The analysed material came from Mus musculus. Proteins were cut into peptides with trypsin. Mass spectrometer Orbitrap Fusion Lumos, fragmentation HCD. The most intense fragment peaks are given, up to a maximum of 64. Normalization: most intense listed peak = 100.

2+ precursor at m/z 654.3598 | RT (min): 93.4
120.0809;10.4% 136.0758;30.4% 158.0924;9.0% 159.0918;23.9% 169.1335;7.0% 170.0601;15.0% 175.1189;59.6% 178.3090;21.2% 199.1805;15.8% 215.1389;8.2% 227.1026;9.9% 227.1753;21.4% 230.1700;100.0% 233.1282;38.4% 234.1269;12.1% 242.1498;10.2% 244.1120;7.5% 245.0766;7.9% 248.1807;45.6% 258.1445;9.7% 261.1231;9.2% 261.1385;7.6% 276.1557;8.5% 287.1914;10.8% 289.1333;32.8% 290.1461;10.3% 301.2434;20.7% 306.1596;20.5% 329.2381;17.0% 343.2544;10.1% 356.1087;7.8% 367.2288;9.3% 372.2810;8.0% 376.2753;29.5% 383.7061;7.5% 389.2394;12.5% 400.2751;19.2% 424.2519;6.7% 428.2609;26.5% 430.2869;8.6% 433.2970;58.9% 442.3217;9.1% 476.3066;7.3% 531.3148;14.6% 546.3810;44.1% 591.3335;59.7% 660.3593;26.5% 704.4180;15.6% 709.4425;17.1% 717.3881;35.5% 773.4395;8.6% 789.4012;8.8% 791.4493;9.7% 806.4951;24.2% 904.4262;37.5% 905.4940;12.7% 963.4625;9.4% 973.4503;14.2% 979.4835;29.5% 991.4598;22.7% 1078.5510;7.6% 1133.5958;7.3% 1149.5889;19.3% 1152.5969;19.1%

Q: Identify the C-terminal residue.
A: The residue is arginine (R).

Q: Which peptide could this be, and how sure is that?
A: (+229.16)-VFDISNLDR
Est. probability: 0.99

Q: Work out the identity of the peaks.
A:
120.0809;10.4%[immonium F] 136.0758;30.4%[?] 158.0924;9.0%[y1-NH3] 159.0918;23.9%[?] 169.1335;7.0%[?] 170.0601;15.0%[?] 175.1189;59.6%[y1] 178.3090;21.2%[?] 199.1805;15.8%[?] 215.1389;8.2%[?] 227.1026;9.9%[?] 227.1753;21.4%[?] 230.1700;100.0%[tag ion] 233.1282;38.4%[?] 234.1269;12.1%[?] 242.1498;10.2%[?] 244.1120;7.5%[?] 245.0766;7.9%[?] 248.1807;45.6%[?] 258.1445;9.7%[?] 261.1231;9.2%[?] 261.1385;7.6%[?] 276.1557;8.5%[?] 287.1914;10.8%[?] 289.1333;32.8%[?] 290.1461;10.3%[y2] 301.2434;20.7%[a1] 306.1596;20.5%[?] 329.2381;17.0%[b1] 343.2544;10.1%[?] 356.1087;7.8%[?] 367.2288;9.3%[?] 372.2810;8.0%[?] 376.2753;29.5%[?] 383.7061;7.5%[?] 389.2394;12.5%[?] 400.2751;19.2%[?] 424.2519;6.7%[?] 428.2609;26.5%[?] 430.2869;8.6%[?] 433.2970;58.9%[?] 442.3217;9.1%[?] 476.3066;7.3%[b2] 531.3148;14.6%[?] 546.3810;44.1%[?] 591.3335;59.7%[b3] 660.3593;26.5%[?] 704.4180;15.6%[b4] 709.4425;17.1%[?] 717.3881;35.5%[y6] 773.4395;8.6%[b5-H2O] 789.4012;8.8%[?] 791.4493;9.7%[b5] 806.4951;24.2%[?] 904.4262;37.5%[?] 905.4940;12.7%[b6] 963.4625;9.4%[?] 973.4503;14.2%[?] 979.4835;29.5%[y8] 991.4598;22.7%[?] 1078.5510;7.6%[?] 1133.5958;7.3%[b8] 1149.5889;19.3%[?] 1152.5969;19.1%[?]

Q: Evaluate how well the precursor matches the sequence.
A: theoretical_mz=654.3615; error=-2.6 ppm.

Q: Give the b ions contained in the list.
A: b1, b2, b3, b4, b5, b6 and b8.

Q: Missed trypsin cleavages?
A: No missed cleavages.

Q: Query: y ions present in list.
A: y1, y2, y6 and y8.